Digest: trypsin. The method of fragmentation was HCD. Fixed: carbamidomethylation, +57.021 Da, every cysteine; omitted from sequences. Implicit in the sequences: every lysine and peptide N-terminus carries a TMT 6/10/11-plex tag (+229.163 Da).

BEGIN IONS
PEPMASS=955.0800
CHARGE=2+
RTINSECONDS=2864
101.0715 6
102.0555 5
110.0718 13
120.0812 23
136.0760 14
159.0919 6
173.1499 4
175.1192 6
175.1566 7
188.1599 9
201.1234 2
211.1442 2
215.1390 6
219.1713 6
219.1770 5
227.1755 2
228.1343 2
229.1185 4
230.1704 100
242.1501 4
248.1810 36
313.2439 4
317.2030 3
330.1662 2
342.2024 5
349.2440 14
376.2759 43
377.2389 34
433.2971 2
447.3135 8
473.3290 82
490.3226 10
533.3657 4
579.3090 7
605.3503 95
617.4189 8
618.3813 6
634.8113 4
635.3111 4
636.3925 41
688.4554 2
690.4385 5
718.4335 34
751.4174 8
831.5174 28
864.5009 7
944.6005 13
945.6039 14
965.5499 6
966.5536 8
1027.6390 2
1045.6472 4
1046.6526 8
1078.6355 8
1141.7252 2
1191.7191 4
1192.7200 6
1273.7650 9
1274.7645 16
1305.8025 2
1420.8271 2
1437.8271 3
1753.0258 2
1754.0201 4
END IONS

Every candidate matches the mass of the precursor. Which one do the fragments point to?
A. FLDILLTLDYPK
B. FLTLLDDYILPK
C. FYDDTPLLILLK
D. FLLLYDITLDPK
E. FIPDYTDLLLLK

A
Matched b and y ions per candidate: 16 for A, 4 for B, 2 for C, 4 for D and 3 for E.

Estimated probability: 99%
Fragment ions: {"whole tag": 230.17, "b3": 605.35, "y2": 473.33, "y1": 376.28, "y3": 636.39, "b4": 718.43, "b1": 377.24, "b5": 831.52, "immonium F": 120.08, "a1": 349.24, "b6 iso1": 945.60, "immonium Y": 136.08, "b6": 944.60, "b2": 490.32, "b9": 1273.77, "y4": 751.42, "y7": 1078.64, "y6 iso1": 966.55, "y5": 864.50, "y6": 965.55, "y3-H2O": 618.38, "internal-LT": 215.14, "y8 iso1": 1192.72, "internal-LDI": 342.20, "a4": 690.44, "internal-LD": 229.12, "b7": 1045.65, "y8": 1191.72, "internal-TLD": 330.17, "b7-H2O": 1027.64, "internal-LD-CO": 201.12, "internal-IL": 227.18}